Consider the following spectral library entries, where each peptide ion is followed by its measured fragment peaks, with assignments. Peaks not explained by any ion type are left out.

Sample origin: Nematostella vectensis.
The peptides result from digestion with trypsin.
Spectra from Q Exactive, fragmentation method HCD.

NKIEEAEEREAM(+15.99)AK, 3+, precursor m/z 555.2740
129.103	999	y(1)-H2O
130.087	125	y(1)-NH3
147.113	216	y(1)
201.124	34	y(2)-NH3
218.150	66	y(2)
225.135	82	b(2)-H2O
226.119	334	b(2)-NH3
243.148	158	b(2)
338.221	51	b(3)-H2O
339.204	33	b(3)-NH3
356.230	126	b(3)
425.709	88	y(7)^2
493.750	28	y(9)-CH4SO^2
517.256	37	y(13)^3
525.750	81	y(9)^2
549.271	26	precursor-H2O^3
549.598	70	precursor-NH3^3
590.273	36	y(10)^2
622.794	205	y(11)-CH4SO^2
645.787	65	y(11)-H2O^2
654.791	325	y(11)^2
679.334	193	y(12)-CH4SO^2
711.334	387	y(12)^2
Match confidence: 0.99

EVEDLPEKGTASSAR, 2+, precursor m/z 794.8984
175.120	78	y(1)
201.124	170	a(2)
211.108	75	b(2)-H2O
227.067	20	internal-ED-H2O
227.104	94	internal-PE
229.119	116	b(2)
245.078	152	internal-ED
258.146	21	internal-EK
340.151	85	b(3)-H2O
355.198	110	internal-PEK
358.162	90	b(3)
389.219	22	y(8)^2
420.224	24	y(4)
455.179	181	b(4)-H2O
473.190	310	b(4)
491.254	26	y(5)
502.262	238	y(10)^2
549.799	19	y(11)-H2O^2
558.280	79	a(5)
558.804	252	y(11)^2
584.309	27	internal-PEKGTA
586.278	87	b(5)
616.320	89	y(12)^2
649.329	207	y(7)
671.830	24	y(13)-H2O^2
680.842	91	y(13)^2
681.345	118	y(13)^2 M+1
730.362	21	y(14)^2
777.423	40	y(8)
785.893	314	precursor-H2O^2
906.459	31	y(9)
1003.520	999	y(10)
1116.609	35	y(11)
1231.624	43	y(12)
Match confidence: 0.99